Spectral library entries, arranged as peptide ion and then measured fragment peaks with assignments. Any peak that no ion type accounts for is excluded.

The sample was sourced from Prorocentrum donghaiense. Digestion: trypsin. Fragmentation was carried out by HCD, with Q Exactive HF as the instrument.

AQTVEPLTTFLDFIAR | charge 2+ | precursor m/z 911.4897
[101.07,7] (immonium Q);
[120.08,11] (immonium F);
[173.13,24] (int. TV-CO);
[175.12,7] (y1);
[183.08,12] (b2-NH3);
[183.11,6] (int. TV-H2O);
[183.15,9] (int. PL-CO);
[200.10,47] (b2);
[201.12,25] (int. TV);
[211.14,7] (int. PL);
[215.14,2] (int. LT);
[229.12,4] (int. VE);
[246.16,3] (y2);
[283.14,43] (b3-H2O);
[284.12,4] (b3-NH3);
[294.18,2] (int. PLT-H2O);
[301.15,28] (b3);
[312.15,3] (int. TVE-H2O);
[312.19,2] (int. PLT);
[330.16,8] (int. TVE);
[382.21,18] (b4-H2O);
[400.22,3] (b4);
[506.31,20] (y4);
[511.25,8] (b5-H2O);
[621.33,3] (y5);
[734.42,3] (y6);
[881.48,7] (y7);
[982.53,12] (y8);
[1083.58,13] (y9);
[1196.66,3] (y10);
[1293.72,100] (y11);
[1404.75,3] (y12-H2O);
[1422.76,29] (y12);
[1521.82,4] (y13);
[1622.86,7] (y14)
Confidence in the match: 0.99

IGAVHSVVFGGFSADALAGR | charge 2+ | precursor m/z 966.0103
[110.07,94] (immonium H);
[120.08,9] (immonium F);
[158.09,6] (y1-NH3);
[171.11,19] (b2);
[175.12,22] (y1);
[207.09,9] (int. HS-H2O);
[225.10,34] (int. HS);
[232.14,16] (y2);
[237.13,15] (int. VH);
[242.15,56] (b3);
[303.18,20] (y3);
[306.16,13] (int. VHS-H2O);
[313.22,22] (a4);
[324.17,22] (int. VHS);
[341.22,7] (b4);
[365.19,15] (int. GAVH);
[416.26,9] (y4);
[423.23,23] (int. VHSV);
[450.28,43] (a5);
[478.28,55] (b5);
[487.30,93] (y5);
[537.32,9] (a6);
[547.30,25] (b6-H2O);
[565.31,48] (b6);
[602.33,8] (y6);
[636.38,16] (a7);
[646.36,40] (b7-H2O);
[664.38,40] (b7);
[673.36,7] (y7);
[745.44,12] (b8-H2O);
[760.39,16] (y8);
[763.45,31] (b8);
[795.90,7] (y16^2);
[907.46,9] (y9);
[910.52,12] (b9);
[957.00,9] (precursor-H2O^2);
[1021.50,75] (y11);
[1168.57,100] (y12);
[1267.64,91] (y13);
[1366.71,40] (y14);
[1453.74,72] (y15);
[1590.80,22] (y16)
Confidence in the match: 0.99

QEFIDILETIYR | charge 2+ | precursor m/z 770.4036
[101.07,14] (a1);
[102.06,15] (immonium E);
[120.08,100] (immonium F);
[136.08,13] (immonium Y);
[158.09,4] (y1-NH3);
[175.12,26] (y1);
[201.12,10] (int. ID-CO);
[215.14,10] (int. TI);
[229.12,9] (int. ID);
[230.11,34] (a2);
[233.16,22] (int. FI-CO);
[240.10,57] (b2-H2O);
[241.08,20] (b2-NH3);
[243.13,10] (int. LE);
[258.11,58] (b2);
[261.16,7] (int. FI);
[277.12,4] (int. EF);
[321.16,11] (y2-NH3);
[326.17,5] (int. LET-H2O);
[338.18,12] (y2);
[342.20,6] (int. IDI);
[344.18,4] (int. LET);
[376.19,25] (int. FID);
[387.17,32] (b3-H2O);
[388.15,30] (b3-NH3);
[405.18,35] (b3);
[451.26,7] (y3);
[500.25,8] (b4-H2O);
[501.23,14] (b4-NH3);
[552.31,30] (y4);
[615.28,20] (b5-H2O);
[616.26,16] (b5-NH3);
[681.36,34] (y5);
[761.40,8] (precursor-H2O^2);
[794.44,65] (y6);
[907.52,46] (y7);
[1022.55,88] (y8);
[1135.63,33] (y9);
[1282.70,41] (y10)
Confidence in the match: 0.99

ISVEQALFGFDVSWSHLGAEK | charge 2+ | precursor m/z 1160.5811
[120.08,23] (immonium F);
[129.10,11] (y1-H2O);
[147.11,11] (y1);
[159.09,9] (immonium W);
[159.11,8] (int. SV-CO);
[185.13,8] (int. AL);
[187.11,17] (int. SV);
[200.10,14] (int. QA);
[201.12,27] (b2);
[229.12,19] (int. VE);
[240.10,21] (int. EQ-H2O);
[258.11,34] (int. EQ);
[258.14,11] (y2-H2O);
[282.18,41] (b3-H2O);
[300.19,9] (b3);
[311.13,26] (int. EQA-H2O);
[313.19,19] (int. QAL);
[316.15,16] (int. SVE);
[329.14,25] (int. EQA);
[357.18,18] (int. VEQ);
[404.21,46] (y4);
[429.23,18] (b4);
[442.23,15] (int. EQAL);
[444.21,15] (int. SVEQ);
[500.27,10] (y5-NH3);
[517.30,30] (y5);
[557.29,11] (b5);
[600.34,10] (a6);
[610.32,44] (b6-H2O);
[611.30,17] (b6-NH3);
[628.33,51] (b6);
[654.36,38] (y6);
[723.40,9] (b7-H2O);
[741.39,51] (y7);
[927.47,23] (y8);
[1014.50,45] (y9);
[1113.57,30] (y10);
[1228.59,32] (y11);
[1375.66,24] (y12);
[1432.68,100] (y13);
[1692.83,35] (y15);
[1763.87,22] (y16)
Confidence in the match: 0.99